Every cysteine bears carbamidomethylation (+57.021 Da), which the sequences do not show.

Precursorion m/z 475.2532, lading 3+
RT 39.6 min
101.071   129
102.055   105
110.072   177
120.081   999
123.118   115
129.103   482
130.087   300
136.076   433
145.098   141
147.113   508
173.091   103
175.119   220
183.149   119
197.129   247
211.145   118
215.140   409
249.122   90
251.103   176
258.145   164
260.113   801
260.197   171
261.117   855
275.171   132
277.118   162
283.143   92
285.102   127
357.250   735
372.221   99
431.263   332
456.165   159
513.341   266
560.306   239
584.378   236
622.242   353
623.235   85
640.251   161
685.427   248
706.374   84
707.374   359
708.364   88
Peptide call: M[+15.9949]HGGGPSVTAGVPLK
Posterior probability: 0.90
PTMs: oxidation on M1; Calculated mass: 1422.7289 Da; Intensity explained: 36%; Backbone bonds with an ion: 9 of 14; Observed mass: 1422.738 Da; Residues whose order the peaks leave open: M1-H2, P6-S7, G11-V12
Fragment ions: y1 = 147.11, y2 = 260.20, y3 = 357.25, y5 = 513.34, y6 = 584.38, y7 = 685.43, b2 = 285.10, b5 = 456.17, b7 = 640.25, y1-H2O = 129.10, y1-NH3 = 130.09, b7-H2O = 622.24, H immonium = 110.07

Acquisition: The sample was taken from Homo sapiens. Recorded for this sample: time: 1 h; method: label-free. enzyme=trypsin. Acquired with HCD fragmentation.